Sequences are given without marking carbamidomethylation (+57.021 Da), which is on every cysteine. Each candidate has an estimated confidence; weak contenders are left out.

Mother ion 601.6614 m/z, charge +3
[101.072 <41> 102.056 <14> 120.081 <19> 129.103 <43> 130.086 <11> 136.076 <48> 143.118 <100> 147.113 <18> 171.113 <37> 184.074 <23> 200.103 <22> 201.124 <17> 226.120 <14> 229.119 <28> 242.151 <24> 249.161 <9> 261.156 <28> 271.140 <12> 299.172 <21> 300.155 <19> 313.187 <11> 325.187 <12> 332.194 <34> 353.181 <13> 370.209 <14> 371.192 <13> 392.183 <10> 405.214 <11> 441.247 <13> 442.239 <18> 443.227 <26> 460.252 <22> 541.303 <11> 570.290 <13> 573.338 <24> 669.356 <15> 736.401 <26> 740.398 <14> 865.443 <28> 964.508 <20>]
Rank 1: GIQAAVEAVVEYLQANK
Estimated probability: 99%
Chemical formula: C80H131N21O26; Backbone bonds with an ion: 14 of 16; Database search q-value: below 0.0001; Protein's organism: Neurospora crassa; Neutral mass: 1801.962 Da
Fragment annotation:
[101.072 <41>[imm(Q)] 102.056 <14>[imm(E)] 120.081 <19>[?] 129.103 <43>[y1-H2O] 130.086 <11>[y1-NH3] 136.076 <48>[imm(Y)] 143.118 <100>[a2] 147.113 <18>[y1] 171.113 <37>[b2] 184.074 <23>[?] 200.103 <22>[internal-QA] 201.124 <17>[internal-VE-CO] 226.120 <14>[?] 229.119 <28>[internal-VE] 242.151 <24>[internal-IQ] 249.161 <9>[?] 261.156 <28>[y2] 271.140 <12>[internal-QAA] 299.172 <21>[b3] 300.155 <19>[internal-AVE] 313.187 <11>[internal-IQA] 325.187 <12>[?] 332.194 <34>[y3] 353.181 <13>[b4-NH3] 370.209 <14>[b4] 371.192 <13>[internal-AAVE] 392.183 <10>[internal-VEY] 405.214 <11>[internal-YLQ] 441.247 <13>[b5] 442.239 <18>[y4-H2O] 443.227 <26>[y4-NH3] 460.252 <22>[y4] 541.303 <11>[?] 570.290 <13>[?] 573.338 <24>[y5] 669.356 <15>[b7] 736.401 <26>[y6] 740.398 <14>[b8] 865.443 <28>[y7] 964.508 <20>[y8]]

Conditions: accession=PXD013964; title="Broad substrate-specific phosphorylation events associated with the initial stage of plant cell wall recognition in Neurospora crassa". The sample comes from Neurospora crassa. Sample conditions: strain: FGSC 2489; genotype: wild type; medium: Vogel's salts, pre-grown on 2% sucrose; treatment: D-xylose; dose: 2 mM; time: 2 minute. Digestion was done with trypsin. Analysis was carried out on Q Exactive.